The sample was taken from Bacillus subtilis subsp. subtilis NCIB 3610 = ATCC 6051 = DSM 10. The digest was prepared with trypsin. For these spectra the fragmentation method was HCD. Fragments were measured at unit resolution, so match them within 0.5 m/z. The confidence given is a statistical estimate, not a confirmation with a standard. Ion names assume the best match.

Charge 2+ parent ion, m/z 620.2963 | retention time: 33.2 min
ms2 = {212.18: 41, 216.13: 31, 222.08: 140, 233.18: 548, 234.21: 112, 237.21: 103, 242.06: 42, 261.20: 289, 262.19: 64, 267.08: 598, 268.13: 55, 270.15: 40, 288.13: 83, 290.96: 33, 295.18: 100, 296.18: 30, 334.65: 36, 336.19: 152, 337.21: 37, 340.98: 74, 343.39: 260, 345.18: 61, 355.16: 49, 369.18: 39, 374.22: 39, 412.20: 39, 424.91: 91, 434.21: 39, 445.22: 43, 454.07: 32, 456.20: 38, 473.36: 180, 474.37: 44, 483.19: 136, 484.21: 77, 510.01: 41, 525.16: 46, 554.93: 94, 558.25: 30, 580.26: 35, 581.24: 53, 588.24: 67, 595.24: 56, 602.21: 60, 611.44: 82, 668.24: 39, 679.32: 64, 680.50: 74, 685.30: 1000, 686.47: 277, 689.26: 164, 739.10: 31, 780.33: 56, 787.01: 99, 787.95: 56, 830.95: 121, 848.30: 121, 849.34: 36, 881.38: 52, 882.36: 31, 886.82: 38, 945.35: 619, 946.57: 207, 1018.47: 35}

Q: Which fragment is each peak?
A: 345.18 = y3 +IGR, 588.24 = y5 +NE, 685.30 = y6 +P, 343.39 = y6 2+, 848.30 = y7 +Y, 424.91 = y7 2+, 945.35 = y8 +P, 473.36 = y8 2+, 456.20 = y4-H2O, 668.24 = y6-NH3, 267.08 = a2, 554.93 = y9 2+ or b4, 611.44 = prec-H2O 2+, 686.47 = y6 iso1, 849.34 = y7 iso1

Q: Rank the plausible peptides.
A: MYPYPNEIGR (99%)

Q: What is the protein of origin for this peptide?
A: Tryptophan synthase beta chain (trpB, P07600), residues 1 to 10.

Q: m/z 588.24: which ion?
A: For m/z 588.24, the assignment is y5: the last 5 residues (NEIGR), charge 1+.

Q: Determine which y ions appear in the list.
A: y3, y5, y6, y7 and y8.